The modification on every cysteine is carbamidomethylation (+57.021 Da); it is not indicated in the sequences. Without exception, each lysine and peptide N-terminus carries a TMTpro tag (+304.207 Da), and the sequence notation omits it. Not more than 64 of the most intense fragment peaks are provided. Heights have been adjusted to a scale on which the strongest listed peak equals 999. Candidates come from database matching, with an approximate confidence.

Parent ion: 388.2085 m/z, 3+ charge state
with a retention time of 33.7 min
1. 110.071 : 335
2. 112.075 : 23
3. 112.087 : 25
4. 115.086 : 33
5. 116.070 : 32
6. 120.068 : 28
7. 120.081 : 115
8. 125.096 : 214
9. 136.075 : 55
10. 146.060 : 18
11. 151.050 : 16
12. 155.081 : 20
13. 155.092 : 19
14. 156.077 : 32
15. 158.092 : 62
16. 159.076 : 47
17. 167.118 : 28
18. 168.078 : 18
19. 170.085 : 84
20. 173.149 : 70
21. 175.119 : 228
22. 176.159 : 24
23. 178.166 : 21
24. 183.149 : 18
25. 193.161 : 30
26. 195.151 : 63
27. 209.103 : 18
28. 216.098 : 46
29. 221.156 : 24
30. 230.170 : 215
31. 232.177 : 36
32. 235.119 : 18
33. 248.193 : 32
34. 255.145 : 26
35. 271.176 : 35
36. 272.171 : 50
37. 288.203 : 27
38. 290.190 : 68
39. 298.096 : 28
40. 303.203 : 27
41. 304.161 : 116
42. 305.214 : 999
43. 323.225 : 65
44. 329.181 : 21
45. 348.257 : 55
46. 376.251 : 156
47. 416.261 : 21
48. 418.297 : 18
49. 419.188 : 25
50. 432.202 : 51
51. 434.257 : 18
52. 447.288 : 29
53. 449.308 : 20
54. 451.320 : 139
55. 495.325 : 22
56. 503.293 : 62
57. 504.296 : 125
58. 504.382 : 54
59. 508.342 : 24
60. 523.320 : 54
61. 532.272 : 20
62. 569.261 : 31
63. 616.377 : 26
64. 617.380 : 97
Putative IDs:
1) AFAHCPR (prob. 99%)
Elemental formula: C45[13C]7H80N14[15N]2O12S
Explained intensity: 48%
Bonds covered: 6 of 6
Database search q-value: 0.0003
Protein's organism: Mus musculus
Precursor neutral mass: 1161.604 Da
Fragment ions:
  175.12 y1
  272.17 y2
  432.20 y3
  569.26 y4
  376.25 b1
  523.32 b2
  158.09 y1-NH3
  255.15 y2-NH3
  348.26 a1
  495.33 a2
  110.07 immonium H
  112.09 immonium R-NH3
  120.08 immonium F
  305.21 cleaved tag

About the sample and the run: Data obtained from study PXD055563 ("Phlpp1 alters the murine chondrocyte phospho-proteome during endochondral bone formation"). organism=Mus musculus. Recorded for this sample: material: chondrocytes; extract: total protein (unenriched); fraction: 06. Proteins were cut into peptides with trypsin. Instrument | Orbitrap Fusion Lumos.